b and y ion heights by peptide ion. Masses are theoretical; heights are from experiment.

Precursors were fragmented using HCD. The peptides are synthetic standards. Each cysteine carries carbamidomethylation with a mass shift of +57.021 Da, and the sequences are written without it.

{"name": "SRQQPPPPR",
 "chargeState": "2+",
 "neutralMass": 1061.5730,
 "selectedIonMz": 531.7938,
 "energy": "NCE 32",
 "mz": [563.330, 500.258, 175.119, 347.685, 819.447, 396.212, 244.140, 372.199, 299.159, 691.389],
 "intensity": [100, 68, 52, 47, 36, 26, 25, 24, 23, 23],
 "ann": ["y5+", "b4+", "y1+", "b6++", "y7+", "b7++", "b2+", "b3+", "b5++", "y6+"]}

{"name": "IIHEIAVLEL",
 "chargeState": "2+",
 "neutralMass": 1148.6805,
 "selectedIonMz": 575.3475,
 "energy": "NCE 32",
 "mz": [776.466, 677.398, 132.102, 606.361, 493.277, 889.551, 364.234, 261.145, 1018.593, 462.263],
 "intensity": [100, 87, 75, 28, 27, 23, 13, 13, 13, 10],
 "ann": ["b7+", "b6+", "y1+", "b5+", "b4+", "b8+", "b3+", "y2+", "b9+", "y8++"]}

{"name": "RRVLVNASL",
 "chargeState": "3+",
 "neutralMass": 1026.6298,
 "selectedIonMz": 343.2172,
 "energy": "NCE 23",
 "mz": [448.775, 405.259, 369.740, 132.102, 219.134, 312.719, 809.510],
 "intensity": [100, 74, 54, 47, 10, 5, 2],
 "ann": ["b8++", "b7++", "b6++", "y1+", "y2+", "b5++", "b7+"]}

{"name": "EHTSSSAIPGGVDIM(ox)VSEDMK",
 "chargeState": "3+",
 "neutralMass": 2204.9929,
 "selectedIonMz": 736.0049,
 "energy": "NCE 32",
 "mz": [697.321, 813.374, 700.290, 855.359, 278.153, 609.255, 1083.470, 267.109, 708.323, 968.443, 1393.634, 147.113, 1296.581, 368.156, 1239.560, 629.253, 522.223, 393.180, 455.188, 1238.565, 542.221, 1024.469, 1182.538, 620.283, 228.098],
 "intensity": [100, 97, 94, 39, 36, 35, 34, 28, 23, 23, 21, 18, 16, 13, 12, 11, 10, 8, 8, 8, 7, 7, 3, 3, 1],
 "ann": ["y13++", "b8+", "b7+", "y7+", "y2+", "y5+", "y9+", "b2+", "y6+", "y8+", "y13+", "y1+", "y12+", "b3+", "y11+", "b6+", "y4+", "y3+", "b4+", "b13+", "b5+", "b11+", "y10+", "y11++", "b4++"]}

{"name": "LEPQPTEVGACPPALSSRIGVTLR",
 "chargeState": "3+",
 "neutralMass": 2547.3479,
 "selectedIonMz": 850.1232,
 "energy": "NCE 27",
 "mz": [1041.062, 827.956, 877.491, 1153.618, 683.912, 942.012, 763.927, 243.134, 992.536, 799.446, 468.245, 175.119, 795.388, 494.799],
 "intensity": [100, 24, 11, 8, 7, 6, 6, 5, 5, 3, 2, 1, 1, 1],
 "ann": ["y20++", "y16++", "y17++", "y22++", "y13++", "y18++", "y14++", "b2+", "y19++", "y15++", "b4+", "y1+", "b7+", "y9++"]}

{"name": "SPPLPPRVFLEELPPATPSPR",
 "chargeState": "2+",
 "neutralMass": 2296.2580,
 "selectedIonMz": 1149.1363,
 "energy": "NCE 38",
 "mz": [822.447, 282.145, 952.025, 1475.826, 1362.742, 185.092, 935.531, 456.257, 1064.573, 175.119, 272.172, 1453.769, 1233.699, 1057.094, 395.229, 921.512, 1105.620],
 "intensity": [100, 79, 71, 69, 64, 56, 49, 47, 36, 36, 27, 25, 24, 24, 21, 20, 18],
 "ann": ["y8+", "b3+", "y17++", "b13+", "b12+", "b2+", "y9+", "y4+", "y10+", "y1+", "y2+", "y13+", "b11+", "y19++", "b4+", "b17++", "y20++"]}

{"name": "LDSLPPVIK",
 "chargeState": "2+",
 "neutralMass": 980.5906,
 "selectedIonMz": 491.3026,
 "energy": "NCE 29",
 "mz": [553.371, 753.487, 229.118, 868.514, 316.150, 666.455, 456.318, 277.189, 147.113, 260.197, 722.408, 429.234, 359.265],
 "intensity": [100, 40, 29, 24, 17, 7, 6, 5, 3, 2, 2, 1, 1],
 "ann": ["y5+", "y7+", "b2+", "y8+", "b3+", "y6+", "y4+", "y5++", "y1+", "y2+", "b7+", "b4+", "y3+"]}

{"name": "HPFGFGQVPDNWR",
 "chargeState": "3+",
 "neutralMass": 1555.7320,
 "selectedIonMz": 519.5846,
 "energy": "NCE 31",
 "mz": [687.321, 771.357, 344.164, 475.241, 590.268, 586.277, 235.119, 643.299, 786.389, 870.426, 322.153, 175.119, 439.209, 361.198, 393.698, 386.182, 382.187, 293.642, 971.469, 435.716],
 "intensity": [100, 40, 34, 17, 13, 10, 9, 9, 5, 4, 4, 4, 3, 2, 1, 1, 1, 1, 1, 1],
 "ann": ["y5+", "b7+", "y5++", "y3+", "y4+", "b5+", "b2+", "b6+", "y6+", "b8+", "b6++", "y1+", "b4+", "y2+", "y6++", "b7++", "b3+", "b5++", "y8+", "b8++"]}

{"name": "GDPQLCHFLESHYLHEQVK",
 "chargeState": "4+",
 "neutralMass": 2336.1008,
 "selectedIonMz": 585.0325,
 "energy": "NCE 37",
 "mz": [640.341, 173.056, 753.425, 147.113, 916.489, 503.282, 570.793, 833.920, 246.181, 691.857, 320.674, 527.277, 765.391, 635.315, 374.240, 556.283, 1140.580, 647.321, 1269.622, 913.936, 270.108, 458.748, 609.626, 612.283, 722.358, 1053.548, 377.216, 970.478, 511.251, 1529.775],
 "intensity": [100, 81, 77, 72, 63, 46, 36, 34, 34, 34, 30, 28, 26, 24, 24, 20, 19, 13, 12, 12, 10, 8, 7, 7, 7, 7, 7, 6, 5, 5],
 "ann": ["y5+", "b2+", "y6+", "y1+", "y7+", "y4+", "y9++", "y13++", "y2+", "y11++", "y5++", "y8++", "y12++", "y10++", "y3+", "y13+++", "y9+", "y15+++", "y10+", "y14++", "b3+", "y7++", "y14+++", "b15+++", "y17+++", "y8+", "y6++", "y15++", "b5+", "y12+"]}